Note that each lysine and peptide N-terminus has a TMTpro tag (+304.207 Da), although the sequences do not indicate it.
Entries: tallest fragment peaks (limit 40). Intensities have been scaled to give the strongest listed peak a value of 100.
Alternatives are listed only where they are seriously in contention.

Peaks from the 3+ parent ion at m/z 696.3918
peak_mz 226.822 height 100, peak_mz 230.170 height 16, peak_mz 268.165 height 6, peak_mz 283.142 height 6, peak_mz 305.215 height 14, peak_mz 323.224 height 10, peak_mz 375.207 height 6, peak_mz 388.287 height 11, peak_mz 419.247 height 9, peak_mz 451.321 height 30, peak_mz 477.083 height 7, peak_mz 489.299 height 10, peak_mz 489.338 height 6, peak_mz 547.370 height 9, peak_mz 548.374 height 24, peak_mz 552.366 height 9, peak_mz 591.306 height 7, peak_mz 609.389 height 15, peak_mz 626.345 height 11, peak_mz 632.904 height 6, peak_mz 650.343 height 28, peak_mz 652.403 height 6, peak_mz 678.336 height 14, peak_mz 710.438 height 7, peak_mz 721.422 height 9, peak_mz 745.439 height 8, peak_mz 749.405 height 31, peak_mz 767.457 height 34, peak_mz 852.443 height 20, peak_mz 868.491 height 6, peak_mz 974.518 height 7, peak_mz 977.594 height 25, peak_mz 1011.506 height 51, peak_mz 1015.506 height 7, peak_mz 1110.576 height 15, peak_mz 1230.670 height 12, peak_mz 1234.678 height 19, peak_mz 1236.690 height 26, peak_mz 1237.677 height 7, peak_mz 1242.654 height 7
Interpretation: NSSGVFDVPIGTGTK (prob. 99%)
Molecular formula: C80[13C]14H153N19[15N]4O29
Calculated mass: 2086.1556 Da
From protein: Cell wall surface anchor family protein (Bd1334, Q6MNC5)
Taxon: Bdellovibrio bacteriovorus
Measured neutral mass: 2086.154 Da
Residues the ladder does not order: N1-G4, F6-D7, P9-I10
Peak annotations:
peak_mz 226.822 height 100 ion unassigned, peak_mz 230.170 height 16 ion unassigned, peak_mz 268.165 height 6 ion PIG internal, peak_mz 283.142 height 6 ion unassigned, peak_mz 305.215 height 14 ion cleaved tag, peak_mz 323.224 height 10 ion unassigned, peak_mz 375.207 height 6 ion unassigned, peak_mz 388.287 height 11 ion unassigned, peak_mz 419.247 height 9 ion unassigned, peak_mz 451.321 height 30 ion y1, peak_mz 477.083 height 7 ion unassigned, peak_mz 489.299 height 10 ion y7++, peak_mz 489.338 height 6 ion unassigned, peak_mz 547.370 height 9 ion unassigned, peak_mz 548.374 height 24 ion unassigned, peak_mz 552.366 height 9 ion y2, peak_mz 591.306 height 7 ion unassigned, peak_mz 609.389 height 15 ion y3, peak_mz 626.345 height 11 ion unassigned, peak_mz 632.904 height 6 ion unassigned, peak_mz 650.343 height 28 ion b4, peak_mz 652.403 height 6 ion unassigned, peak_mz 678.336 height 14 ion unassigned, peak_mz 710.438 height 7 ion y4, peak_mz 721.422 height 9 ion unassigned, peak_mz 745.439 height 8 ion unassigned, peak_mz 749.405 height 31 ion b5, peak_mz 767.457 height 34 ion y5, peak_mz 852.443 height 20 ion unassigned, peak_mz 868.491 height 6 ion unassigned, peak_mz 974.518 height 7 ion unassigned, peak_mz 977.594 height 25 ion y7, peak_mz 1011.506 height 51 ion b7, peak_mz 1015.506 height 7 ion unassigned, peak_mz 1110.576 height 15 ion b8, peak_mz 1230.670 height 12 ion unassigned, peak_mz 1234.678 height 19 ion unassigned, peak_mz 1236.690 height 26 ion unassigned, peak_mz 1237.677 height 7 ion unassigned, peak_mz 1242.654 height 7 ion unassigned

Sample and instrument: Taxon: Bdellovibrio bacteriovorus HD100. Experimental condition: strain: HD100 and K-12 MG1655; material: cell pellet; genotype: wild type; medium: Ca/HEPES buffer. Protease for the digest: trypsin. Instrument | Orbitrap Fusion Lumos.